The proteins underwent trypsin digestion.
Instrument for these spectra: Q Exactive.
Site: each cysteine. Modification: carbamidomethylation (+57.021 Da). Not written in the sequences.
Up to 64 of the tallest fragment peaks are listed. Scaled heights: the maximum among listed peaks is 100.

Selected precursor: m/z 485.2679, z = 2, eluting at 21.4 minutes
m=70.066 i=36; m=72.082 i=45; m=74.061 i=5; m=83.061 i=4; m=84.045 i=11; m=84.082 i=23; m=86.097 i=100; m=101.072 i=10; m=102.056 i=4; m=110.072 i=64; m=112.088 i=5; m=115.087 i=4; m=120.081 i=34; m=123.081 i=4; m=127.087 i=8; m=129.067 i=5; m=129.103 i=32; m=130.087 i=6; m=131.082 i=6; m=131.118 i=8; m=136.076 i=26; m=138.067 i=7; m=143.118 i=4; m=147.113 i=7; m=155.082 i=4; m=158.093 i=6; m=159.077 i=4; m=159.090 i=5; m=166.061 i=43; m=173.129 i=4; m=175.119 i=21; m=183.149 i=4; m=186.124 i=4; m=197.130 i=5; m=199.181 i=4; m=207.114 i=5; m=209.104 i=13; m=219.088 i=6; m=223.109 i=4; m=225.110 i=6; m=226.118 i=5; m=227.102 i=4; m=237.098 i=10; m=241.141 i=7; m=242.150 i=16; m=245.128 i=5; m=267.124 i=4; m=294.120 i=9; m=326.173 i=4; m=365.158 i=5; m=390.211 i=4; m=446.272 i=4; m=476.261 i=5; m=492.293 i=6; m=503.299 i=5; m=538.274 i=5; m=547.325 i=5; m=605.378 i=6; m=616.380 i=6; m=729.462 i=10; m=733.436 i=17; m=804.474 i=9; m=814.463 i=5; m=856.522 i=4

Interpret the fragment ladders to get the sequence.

Precursor at m/z 485.2679 and 2+, hence neutral mass 968.521 Da.

y-ion series, C-terminus onward, starting at 19.018 (water plus a proton):
y1 175.119: +156.101 = R
y? 492.293: +317.174 = an unassigned stretch
y? 605.378: +113.085 = L/I
y? 733.436: +128.058 = a gap (could be Q, or A + G, in either order)
y? 804.474: +71.038 = A
From the final y ion to the whole peptide (MH+): 165.05 = H with the terminal +27.99

b series, read from the N-terminus, starting from a proton (1.007):
b1 166.061: +165.054 = H with the terminal +27.99
b2 237.098: +71.037 = A
b3 294.120: +57.022 = G
b4 365.158: +71.038 = A

Together the steps give [Formyl]-HAGAL{317.174}R, with each open stretch written as its mass. L is written for L/I.

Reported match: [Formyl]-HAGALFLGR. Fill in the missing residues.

FLG accounts for the 317.174 gap (calc. 317.174).
Calculated mass 968.519 Da; observed 968.521 Da.

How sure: probable, 90%
Fragment ions: immonium L/I 86.097, AG-CO internal 101.072, immonium H 110.072, immonium R-NH3 112.088, immonium F 120.081, AG internal 129.067, a1 138.067, y1-NH3 158.093, b1 166.061, y1 175.119, a2 209.104, b2-H2O 219.088, b2 237.098, GAL internal 242.150, b3 294.120, b4 365.158, precursor-H2O++ 476.261, y4 492.293, y5 605.378, y7 733.436, y8 804.474